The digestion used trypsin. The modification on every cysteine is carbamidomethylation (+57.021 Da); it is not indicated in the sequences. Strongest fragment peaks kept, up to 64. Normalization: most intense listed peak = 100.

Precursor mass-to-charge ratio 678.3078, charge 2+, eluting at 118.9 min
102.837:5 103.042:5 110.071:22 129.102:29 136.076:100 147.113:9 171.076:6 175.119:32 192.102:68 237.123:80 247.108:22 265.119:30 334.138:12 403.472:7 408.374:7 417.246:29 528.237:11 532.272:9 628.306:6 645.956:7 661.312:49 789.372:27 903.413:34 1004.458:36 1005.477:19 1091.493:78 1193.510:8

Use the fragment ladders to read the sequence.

The precursor, m/z 678.3078 with charge state 2+, has neutral mass 1354.601 Da.

y series read C-terminus first; origin at water plus a proton (19.018):
y1 175.119: +156.101 = R
y3 417.246: +242.127 = a mass that would fit E + L/I, or K + N
y4 532.272: +115.026 = D
y5 661.312: +129.040 = E
y6 789.372: +128.060 = Q
y7 903.413: +114.041 = N
y8 1004.458: +101.045 = T
y9 1091.493: +87.035 = S
Intact peptide (MH+) less the final y ion: 264.12 = a mass that would fit T + Y

Reading, N- to C-terminus: <264.12>STNQED<242.127>R (unresolved stretches are given as masses).

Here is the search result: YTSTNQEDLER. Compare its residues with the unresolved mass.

The gap of 264.12 is YT, calculated 264.111.
The gap of 242.127 is LE, calculated 242.127.
Peptide mass: 1354.600 Da (calculated).

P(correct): 0.99
Peak identities: 136.076 immonium Y | 237.123 a2 | 1091.493 y9 | 661.312 y5 | 1004.458 y8 | 903.413 y7 | 175.119 y1 | 265.119 b2 | 417.246 y3 | 789.372 y6 | 247.108 b2-H2O | 334.138 b3-H2O | 532.272 y4